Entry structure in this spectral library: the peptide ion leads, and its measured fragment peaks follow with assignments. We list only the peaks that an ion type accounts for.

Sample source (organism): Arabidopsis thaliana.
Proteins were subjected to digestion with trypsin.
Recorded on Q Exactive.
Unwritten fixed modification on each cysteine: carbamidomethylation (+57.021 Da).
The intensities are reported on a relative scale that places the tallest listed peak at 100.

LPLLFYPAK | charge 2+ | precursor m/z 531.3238
- 84.081 | 22 "K-NH3 immonium"
- 86.097 | 89 "L/I immonium"
- 120.081 | 18 "F immonium"
- 129.102 | 23 "y1-H2O"
- 130.086 | 16 "y1-NH3"
- 136.076 | 12 "Y immonium"
- 141.102 | 4 "int PA-CO"
- 147.113 | 27 "y1"
- 169.097 | 7 "int PA"
- 183.149 | 78 "a2"
- 199.182 | 6 "int LL-CO"
- 211.144 | 64 "b2"
- 218.149 | 12 "y2"
- 227.175 | 13 "int LL"
- 261.159 | 4 "int LF"
- 297.192 | 2 "y3-H2O"
- 315.202 | 100 "y3"
- 324.228 | 19 "b3"
- 374.243 | 7 "int LLF"
- 471.297 | 6 "int PLLF"
- 474.784 | 4 "y8²⁺"
- 478.266 | 27 "y4"
- 625.334 | 16 "y5"
- 634.363 | 5 "int PLLFY"
- 738.419 | 31 "y6"
- 851.502 | 18 "y7"
- 948.550 | 3 "y8"
Certainty: 0.99